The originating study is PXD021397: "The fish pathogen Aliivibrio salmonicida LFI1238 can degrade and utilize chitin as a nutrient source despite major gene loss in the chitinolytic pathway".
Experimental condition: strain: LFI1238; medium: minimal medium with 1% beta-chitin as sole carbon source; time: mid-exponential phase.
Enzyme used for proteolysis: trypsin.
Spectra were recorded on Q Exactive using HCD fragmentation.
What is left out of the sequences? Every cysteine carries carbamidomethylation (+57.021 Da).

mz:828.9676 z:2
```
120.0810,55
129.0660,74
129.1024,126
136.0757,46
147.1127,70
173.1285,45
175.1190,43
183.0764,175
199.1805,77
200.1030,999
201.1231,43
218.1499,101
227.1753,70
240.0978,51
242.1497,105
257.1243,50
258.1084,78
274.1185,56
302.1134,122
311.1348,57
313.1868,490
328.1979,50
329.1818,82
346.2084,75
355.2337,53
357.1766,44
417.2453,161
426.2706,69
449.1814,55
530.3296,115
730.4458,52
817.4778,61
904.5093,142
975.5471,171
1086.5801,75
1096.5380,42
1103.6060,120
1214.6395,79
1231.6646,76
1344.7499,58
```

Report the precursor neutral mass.
1655.921 Da. Working: subtract the proton mass 1.00728 from the m/z, then multiply by 2.

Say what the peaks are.
y1 +K = 147.1127 | y2 +A = 218.1499 | y3 +Q = 346.2084 | y4 +A = 417.2453 | y5 +L = 530.3296 | y7 +SI = 730.4458 | y8 +S = 817.4778 | y9 +S = 904.5093 | y10 +A = 975.5471 | y11 +Q = 1103.6060 | y12 +Q = 1231.6646 | y13 +L = 1344.7499 | b2 +AQ = 200.1030 | b3 +I = 313.1868 | b4 +L = 426.2706 | y1-18 = 129.1024 | y2-17 = 201.1231 | y3-18 = 328.1979 | y3-17 = 329.1818 | y11-17 = 1086.5801 | y12-17 = 1214.6395 | b2-17 = 183.0764 | int IL-28 = 199.1805 | int IL = 227.1753 | int QI = 242.1497 | int QQ = 257.1243 | int QIL = 355.2337

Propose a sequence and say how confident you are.
AQILQQASSSILAQAK
How sure: near certain

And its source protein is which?
Flagellin (flaC, B6EJE9), residues 376 to 391 (shared; other genes: 2).

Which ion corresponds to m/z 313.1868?
It is b3 at m/z 313.1868: the first 3 residues (AQI), charge 1+.

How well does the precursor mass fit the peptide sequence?
Calculated m/z 828.9676 implies an error of 0.0 ppm.

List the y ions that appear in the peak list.
y1, y2, y3, y4, y5, y7, y8, y9, y10, y11, y12 and y13.